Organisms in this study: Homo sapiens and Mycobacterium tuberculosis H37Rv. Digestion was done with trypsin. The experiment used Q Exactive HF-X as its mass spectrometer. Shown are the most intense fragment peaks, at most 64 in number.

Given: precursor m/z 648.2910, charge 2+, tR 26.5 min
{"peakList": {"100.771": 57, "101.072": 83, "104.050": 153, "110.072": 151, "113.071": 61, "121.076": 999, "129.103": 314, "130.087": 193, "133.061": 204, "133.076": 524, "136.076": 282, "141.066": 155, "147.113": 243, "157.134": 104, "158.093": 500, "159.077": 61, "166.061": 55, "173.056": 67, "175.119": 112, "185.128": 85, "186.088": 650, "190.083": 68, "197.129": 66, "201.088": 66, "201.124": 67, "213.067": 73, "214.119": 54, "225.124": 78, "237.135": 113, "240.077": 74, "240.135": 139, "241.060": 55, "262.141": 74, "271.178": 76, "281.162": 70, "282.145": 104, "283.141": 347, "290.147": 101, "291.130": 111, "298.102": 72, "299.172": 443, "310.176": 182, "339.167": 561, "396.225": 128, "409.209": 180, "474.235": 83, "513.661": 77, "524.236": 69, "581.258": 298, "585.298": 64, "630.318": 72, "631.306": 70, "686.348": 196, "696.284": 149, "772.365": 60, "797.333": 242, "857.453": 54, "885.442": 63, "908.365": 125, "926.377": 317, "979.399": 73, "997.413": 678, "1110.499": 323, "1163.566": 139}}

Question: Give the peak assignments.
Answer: y1+ +K at 147.113, y2+ +D at 262.141, y3+ +F at 409.209, y4+ +D at 524.236, y5+ +G at 581.258, y6+ +D at 696.284, y7+ +T at 797.333, y8+ +E at 926.377, y9+ +A at 997.413, y10+ +L at 1110.499, b2+ +NA at 186.088, b3+ +L at 299.172, y1-H2O+ at 129.103, y1-NH3+ at 130.087, y8-H2O+ at 908.365, y9-H2O+ at 979.399, b3-H2O+ at 281.162, b3-NH3+ at 282.145, a2+ at 158.093, a3+ at 271.178, int(AL-CO) at 157.134, int(DG) at 173.056, int(AL) at 185.128, int(AE) at 201.088

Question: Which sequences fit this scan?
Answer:
1. NALAETDGDFDK: 99%

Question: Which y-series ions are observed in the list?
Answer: y1, y2, y3, y4, y5, y6, y7, y8, y9 and y10.

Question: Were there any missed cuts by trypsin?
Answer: It has none.

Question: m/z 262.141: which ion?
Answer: m/z 262.141 is assigned as y2+, that is, the last 2 residues (DK), charge 1+.

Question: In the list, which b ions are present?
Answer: b2 and b3.